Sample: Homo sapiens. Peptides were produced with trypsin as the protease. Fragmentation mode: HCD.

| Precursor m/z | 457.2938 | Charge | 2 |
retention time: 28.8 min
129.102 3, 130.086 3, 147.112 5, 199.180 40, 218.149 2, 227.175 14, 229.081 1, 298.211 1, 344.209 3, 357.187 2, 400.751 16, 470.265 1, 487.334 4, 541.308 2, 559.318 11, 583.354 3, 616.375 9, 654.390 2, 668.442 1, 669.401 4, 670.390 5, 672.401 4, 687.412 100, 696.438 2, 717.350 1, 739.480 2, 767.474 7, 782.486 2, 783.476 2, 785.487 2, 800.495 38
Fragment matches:
m/z 687.412: y6
m/z 199.180: a2
m/z 800.495: y7
m/z 400.751: y7++
m/z 227.175: b2
m/z 616.375: y5
m/z 767.474: b7
m/z 670.390: y6-NH3
m/z 147.112: y1
m/z 487.334: y4
m/z 669.401: y6-H2O
m/z 583.354: b5
m/z 344.209: y6++
m/z 130.086: y1-NH3
m/z 129.102: y1-H2O
m/z 218.149: y2
m/z 739.480: a7
m/z 696.438: b6
m/z 783.476: y7-NH3
m/z 357.187: int. AER
m/z 782.486: y7-H2O
m/z 298.211: b3
m/z 668.442: a6
Best match: ILAERIAK
Assignment confidence: 99%
Molecular formula: C41H76N12O11 | Calculated mass: 912.5757 Da | Mass error: -2.8 ppm | Explained intensity: 91% | Cleavages seen: 7 of 7 | Source protein: Inositol monophosphatase 1 (IMPA1, P29218) | Species: Homo sapiens